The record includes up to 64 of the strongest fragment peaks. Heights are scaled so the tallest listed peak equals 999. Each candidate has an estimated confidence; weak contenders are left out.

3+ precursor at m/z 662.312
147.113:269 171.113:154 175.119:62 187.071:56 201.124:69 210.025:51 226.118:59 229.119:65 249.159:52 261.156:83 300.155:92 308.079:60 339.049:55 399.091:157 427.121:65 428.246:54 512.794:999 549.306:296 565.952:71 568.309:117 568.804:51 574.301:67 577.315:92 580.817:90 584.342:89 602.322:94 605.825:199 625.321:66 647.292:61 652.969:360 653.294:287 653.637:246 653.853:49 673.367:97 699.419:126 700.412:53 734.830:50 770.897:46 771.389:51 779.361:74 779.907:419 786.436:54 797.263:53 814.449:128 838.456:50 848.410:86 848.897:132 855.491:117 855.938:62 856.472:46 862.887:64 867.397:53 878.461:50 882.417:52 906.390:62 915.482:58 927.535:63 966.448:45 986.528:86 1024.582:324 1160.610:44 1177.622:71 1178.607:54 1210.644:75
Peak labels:
147.113 y1
261.156 y2
427.121 b3-18
428.246 y7^2
580.817 y10^2
602.322 y5
770.897 y14^2
838.456 y7-17
855.491 y7
862.887 b15^2
1160.610 y10
Candidate: M[Oxidation]C[Carbamidomethyl]HPSVD[Dehydrated]GFTPRLPMNK (0.25); alternatively M[Oxidation]C[Carbamidomethyl]HPS[Dehydrated]VDGFTPRLPMNK (0.10); alternatively none of these (0.65)

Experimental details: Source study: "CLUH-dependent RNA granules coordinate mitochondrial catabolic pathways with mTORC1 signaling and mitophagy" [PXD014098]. The sample under study is from Mus musculus. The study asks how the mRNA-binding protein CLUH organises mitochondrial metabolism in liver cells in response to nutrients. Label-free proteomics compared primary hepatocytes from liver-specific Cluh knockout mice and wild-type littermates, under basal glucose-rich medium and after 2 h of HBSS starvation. Proteins extracted in 4% SDS, acetone precipitated, reduced/alkylated, LysC/trypsin digested, SDB-RPS StageTip desalted; Easy nLC 1000 with 50 cm C18 column, 240 min gradient, Q Exactive Plus DDA top10 HCD; MaxQuant LFQ. Proteolysis: trypsin. The peptide ions were fragmented by HCD.